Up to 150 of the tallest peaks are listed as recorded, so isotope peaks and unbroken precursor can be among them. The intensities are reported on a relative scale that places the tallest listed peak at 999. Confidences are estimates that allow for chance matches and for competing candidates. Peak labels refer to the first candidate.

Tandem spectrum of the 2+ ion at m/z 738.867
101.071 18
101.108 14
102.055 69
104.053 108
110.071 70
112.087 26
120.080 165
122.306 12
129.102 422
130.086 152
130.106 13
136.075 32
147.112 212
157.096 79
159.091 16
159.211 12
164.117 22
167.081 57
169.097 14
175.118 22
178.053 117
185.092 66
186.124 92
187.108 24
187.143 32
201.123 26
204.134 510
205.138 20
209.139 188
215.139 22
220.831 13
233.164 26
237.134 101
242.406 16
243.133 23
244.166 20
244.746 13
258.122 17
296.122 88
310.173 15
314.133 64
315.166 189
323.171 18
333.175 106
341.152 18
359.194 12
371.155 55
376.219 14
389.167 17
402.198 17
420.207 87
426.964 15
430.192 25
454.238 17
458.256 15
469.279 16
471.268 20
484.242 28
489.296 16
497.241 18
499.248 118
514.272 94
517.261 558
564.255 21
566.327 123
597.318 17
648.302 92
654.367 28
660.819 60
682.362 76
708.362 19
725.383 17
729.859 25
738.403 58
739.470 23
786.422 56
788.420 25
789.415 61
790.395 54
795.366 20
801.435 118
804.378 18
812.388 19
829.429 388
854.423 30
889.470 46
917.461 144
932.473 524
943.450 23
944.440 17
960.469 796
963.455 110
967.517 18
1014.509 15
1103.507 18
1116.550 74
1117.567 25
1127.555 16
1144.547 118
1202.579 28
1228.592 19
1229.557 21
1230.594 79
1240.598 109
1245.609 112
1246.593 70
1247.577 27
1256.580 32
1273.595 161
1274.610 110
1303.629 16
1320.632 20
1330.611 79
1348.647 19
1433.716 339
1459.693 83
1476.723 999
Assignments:
147.112	y1
204.134	y2
333.175	y3
420.207	y4
517.261	y5
648.302	y6
795.366	y7
963.455	y9
1320.632	y12
660.819	y12^2+
157.096	b1
514.272	b4
682.362	b6
829.429	b7
960.469	b8
1144.547	b10
1273.595	b11
1330.611	b12
130.086	y1-17
186.124	y2-18
187.108	y2-17
315.166	y3-18
402.198	y4-18
499.248	y5-18
497.241	b4-17
943.450	b8-17
1256.580	b11-17
129.102	a1
654.367	a6
801.435	a7
932.473	a8
729.859	prec-18^2+
1476.723	prec
167.081	PS-18 internal
169.097	PA internal
185.092	PS internal
296.122	PSE-18 internal
314.133	PSE internal
371.155	PSEG internal
101.108	imm(K)
102.055	imm(E)
104.053	imm(M)
112.087	imm(R-17)
120.080	imm(F)
130.106	a1 isotope
205.138	y2 isotope
Top hit: (+43.01)-LSNRPAFMPSEGK, 65% / (+43.01)-ISNRPAFMPSEGK, 25%
Neutral mass: 1475.719 Da

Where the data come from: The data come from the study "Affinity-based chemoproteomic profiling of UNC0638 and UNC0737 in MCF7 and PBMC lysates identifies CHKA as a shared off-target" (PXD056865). Origin (species): Homo sapiens. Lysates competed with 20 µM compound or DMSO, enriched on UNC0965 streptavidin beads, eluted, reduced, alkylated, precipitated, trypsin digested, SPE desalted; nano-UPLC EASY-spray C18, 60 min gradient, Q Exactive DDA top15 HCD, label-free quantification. Recorded for this sample: strain: peripheral blood mononuclear cells; material: whole cell lysate; extract: affinity pull-down on immobilised UNC0965 (biotinylated UNC0638). The peptides come from proteins digested with trypsin. The data come from Q Exactive. The software merged each recognised isotope cluster into one peak at charge 1.